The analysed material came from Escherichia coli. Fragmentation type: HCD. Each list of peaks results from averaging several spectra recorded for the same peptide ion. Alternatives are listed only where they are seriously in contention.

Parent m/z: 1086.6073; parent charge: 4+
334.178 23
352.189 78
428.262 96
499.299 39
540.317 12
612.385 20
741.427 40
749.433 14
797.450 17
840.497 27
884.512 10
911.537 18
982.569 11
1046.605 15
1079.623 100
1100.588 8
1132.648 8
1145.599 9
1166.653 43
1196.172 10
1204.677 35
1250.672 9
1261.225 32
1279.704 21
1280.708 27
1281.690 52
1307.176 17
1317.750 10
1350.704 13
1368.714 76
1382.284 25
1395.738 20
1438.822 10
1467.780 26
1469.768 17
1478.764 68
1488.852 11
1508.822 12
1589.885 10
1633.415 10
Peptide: LTLDITNLTDKPQKLNVALTASGLLELVSDSPAAVELAPGVR
Certainty: 0.90
Alternatives: n/a
Mods: none
Calculated mass: 4342.3999 Da
Share of listed intensity explained: 67%
From protein: Alpha-2-macroglobulin (yfhM, P76578)
Position in protein: 1039-1080
Fragment assignments:
y4	428.26
y5	499.30
y11 2+	540.32
y6	612.39
y7	741.43
y8	840.50
b8	884.51
y9	911.54
y10	982.57
b19 2+	1046.61
y11	1079.62
b10	1100.59
b21 2+	1132.65
y12	1166.65
b23-NH3 2+	1196.17
b23 2+	1204.68
b24 2+	1261.23
y13	1281.69
b25 2+	1317.75
y14-H2O	1350.70
y14	1368.71
b26 2+	1382.28
b27 2+	1438.82
y15	1467.78